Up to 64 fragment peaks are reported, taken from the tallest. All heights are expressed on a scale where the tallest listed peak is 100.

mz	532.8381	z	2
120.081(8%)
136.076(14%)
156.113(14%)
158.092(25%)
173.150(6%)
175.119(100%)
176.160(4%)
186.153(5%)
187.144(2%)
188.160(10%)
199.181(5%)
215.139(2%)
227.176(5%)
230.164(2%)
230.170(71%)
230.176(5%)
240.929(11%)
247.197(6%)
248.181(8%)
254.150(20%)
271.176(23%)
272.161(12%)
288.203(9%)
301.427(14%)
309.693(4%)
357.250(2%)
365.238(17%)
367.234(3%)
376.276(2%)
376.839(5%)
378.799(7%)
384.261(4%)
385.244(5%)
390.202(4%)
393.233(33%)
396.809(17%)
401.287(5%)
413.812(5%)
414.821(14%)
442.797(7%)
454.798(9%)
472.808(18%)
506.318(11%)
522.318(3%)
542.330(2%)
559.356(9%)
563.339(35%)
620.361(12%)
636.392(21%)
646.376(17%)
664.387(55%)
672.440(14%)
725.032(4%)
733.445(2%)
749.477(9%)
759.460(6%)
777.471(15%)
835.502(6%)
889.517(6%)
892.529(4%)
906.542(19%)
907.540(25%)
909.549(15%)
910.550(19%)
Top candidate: [TMT6plex]-YLGTLLR
ID confidence: fair, 75%
Runners-up: [TMT6plex]-YIGTIIR [speculative, 15%]
Leucine and isoleucine cannot be told apart here.
Observed mass: 1063.662 Da
Identified fragments, assuming the first: 175.119 is y1 +R; 288.203 is y2 +L; 401.287 is y3 +L; 559.356 is y5 +GT; 672.440 is y6 +L; 393.233 is b1 +[TMT6plex]-Y; 506.318 is b2 +L; 563.339 is b3 +G; 664.387 is b4 +T; 777.471 is b5 +L; 158.092 is y1-NH3; 271.176 is y2-NH3; 384.261 is y3-NH3; 542.330 is y5-NH3; 646.376 is b4-H2O; 759.460 is b5-H2O; 365.238 is a1; 636.392 is a4; 749.477 is a5; 187.144 is int. TL-CO; 199.181 is int. LL-CO; 215.139 is int. TL; 227.176 is int. LL; 254.150 is int. LGT-H2O; 272.161 is int. LGT; 385.244 is int. LGTL; 136.076 is immonium Y; 230.170 is cleaved tag

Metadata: The sample originates from Mus musculus. Recorded for this sample: run type: fraction series; material: hippocampus; time: 12 months of age; extract: RIPA-insoluble fraction (8 M urea, 2% SDS); tmt mix: wild type and N40K transgenic; fraction: 32. Enzyme used for proteolysis: trypsin. Instrument: Q Exactive HF; fragmentation: HCD.